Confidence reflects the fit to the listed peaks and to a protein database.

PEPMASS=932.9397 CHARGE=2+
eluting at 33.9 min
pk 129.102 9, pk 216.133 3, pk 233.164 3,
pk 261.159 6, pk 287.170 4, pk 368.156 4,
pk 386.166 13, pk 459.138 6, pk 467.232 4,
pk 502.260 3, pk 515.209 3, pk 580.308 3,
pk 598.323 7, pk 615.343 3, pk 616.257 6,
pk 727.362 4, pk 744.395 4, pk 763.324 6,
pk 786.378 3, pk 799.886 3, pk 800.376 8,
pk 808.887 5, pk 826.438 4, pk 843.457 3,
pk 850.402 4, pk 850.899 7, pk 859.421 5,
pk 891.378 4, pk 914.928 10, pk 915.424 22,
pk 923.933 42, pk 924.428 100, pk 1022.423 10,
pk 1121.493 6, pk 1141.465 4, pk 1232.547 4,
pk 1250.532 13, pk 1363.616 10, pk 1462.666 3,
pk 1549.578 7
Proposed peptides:
#1 QGTSKIEVMQFTEHTE (confidence 0.99)
Monoisotopic mass: 1863.8673 Da
Intensity explained: 75%
Cleavages seen: 11 of 15
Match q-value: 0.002
Peak labels:
pk 129.102 9 "?", pk 216.133 3 "SK internal", pk 233.164 3 "?",
pk 261.159 6 "?", pk 287.170 4 "?", pk 368.156 4 "y(3)-H2O",
pk 386.166 13 "y(3)", pk 459.138 6 "?", pk 467.232 4 "?",
pk 502.260 3 "b(5)", pk 515.209 3 "y(4)", pk 580.308 3 "?",
pk 598.323 7 "b(6)-NH3", pk 615.343 3 "b(6)", pk 616.257 6 "y(5)",
pk 727.362 4 "b(7)-NH3", pk 744.395 4 "b(7)", pk 763.324 6 "y(6)",
pk 786.378 3 "?", pk 799.886 3 "b(14)-H2O(2+)", pk 800.376 8 "b(14)-NH3(2+)",
pk 808.887 5 "b(14)(2+)", pk 826.438 4 "?", pk 843.457 3 "b(8)",
pk 850.402 4 "b(15)-H2O(2+)", pk 850.899 7 "b(15)-NH3(2+)", pk 859.421 5 "b(15)(2+)",
pk 891.378 4 "y(7)", pk 914.928 10 "?", pk 915.424 22 "?",
pk 923.933 42 "prec-H2O(2+)", pk 924.428 100 "prec-NH3(2+)", pk 1022.423 10 "y(8)",
pk 1121.493 6 "y(9)", pk 1141.465 4 "?", pk 1232.547 4 "?",
pk 1250.532 13 "y(10)", pk 1363.616 10 "y(11)", pk 1462.666 3 "?",
pk 1549.578 7 "?"

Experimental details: Experimental condition: organism: Tityus metuendus; material: crude soluble venom; extract: multi-enzymatic limited digestion (trypsin, Glu-C, chymotrypsin); method: nanoLC-MS/MS, Q Exactive Plus, positive mode, DDA Top12. Fragmentation type: HCD.